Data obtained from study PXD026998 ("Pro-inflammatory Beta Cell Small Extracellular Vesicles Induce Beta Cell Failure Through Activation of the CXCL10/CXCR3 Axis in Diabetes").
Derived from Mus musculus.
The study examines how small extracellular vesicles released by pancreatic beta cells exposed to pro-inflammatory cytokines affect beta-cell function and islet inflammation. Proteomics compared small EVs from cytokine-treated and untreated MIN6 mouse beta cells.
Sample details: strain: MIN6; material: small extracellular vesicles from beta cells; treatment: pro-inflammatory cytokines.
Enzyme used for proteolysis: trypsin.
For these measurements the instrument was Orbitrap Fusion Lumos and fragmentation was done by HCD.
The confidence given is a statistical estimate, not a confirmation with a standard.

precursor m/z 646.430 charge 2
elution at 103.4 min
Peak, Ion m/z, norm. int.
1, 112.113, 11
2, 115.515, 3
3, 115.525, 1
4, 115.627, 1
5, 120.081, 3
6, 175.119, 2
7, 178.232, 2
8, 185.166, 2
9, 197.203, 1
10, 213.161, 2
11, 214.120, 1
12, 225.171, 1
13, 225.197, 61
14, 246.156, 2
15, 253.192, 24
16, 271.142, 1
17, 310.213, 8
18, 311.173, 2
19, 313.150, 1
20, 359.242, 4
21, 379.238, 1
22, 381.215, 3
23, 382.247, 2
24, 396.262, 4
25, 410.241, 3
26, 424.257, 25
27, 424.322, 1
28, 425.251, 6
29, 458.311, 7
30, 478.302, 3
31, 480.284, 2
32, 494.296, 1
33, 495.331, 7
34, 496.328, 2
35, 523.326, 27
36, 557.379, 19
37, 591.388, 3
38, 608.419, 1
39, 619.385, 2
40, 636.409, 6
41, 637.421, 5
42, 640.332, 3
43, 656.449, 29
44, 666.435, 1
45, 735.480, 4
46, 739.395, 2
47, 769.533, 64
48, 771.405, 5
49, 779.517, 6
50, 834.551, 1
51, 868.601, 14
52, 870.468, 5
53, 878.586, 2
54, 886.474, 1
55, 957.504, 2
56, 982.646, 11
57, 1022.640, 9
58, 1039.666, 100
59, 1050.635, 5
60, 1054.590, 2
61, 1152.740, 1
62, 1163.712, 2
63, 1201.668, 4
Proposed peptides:
1. [+26.0157]-LLGNVLVVVLAR (prob. 85%)
Mods: an acetaldehyde adduct on the N-terminus; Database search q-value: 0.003; Observed mass: 1290.845 Da; Stretches of unproven order: L1-L2
Peak annotations: 175.119 is y1 +R, 246.156 is y2 +A, 359.242 is y3 +L, 458.311 is y4 +V, 557.379 is y5 +V, 656.449 is y6 +V, 769.533 is y7 +L, 868.601 is y8 +V, 982.646 is y9 +N, 1039.666 is y10 +G, 253.192 is b2 +[+26.0157]-LL, 310.213 is b3 +G, 424.257 is b4 +N, 523.326 is b5 +V, 636.409 is b6 +L, 735.480 is b7 +V, 834.551 is b8 +V, 1022.640 is y10-NH3, 619.385 is b6-NH3, 112.113 is a1, 225.197 is a2, 396.262 is a4, 495.331 is a5, 608.419 is a6, 637.421 is prec-H2O++, 185.166 is int VL-CO, 213.161 is int VL, 214.120 is int NV, 271.142 is int GNV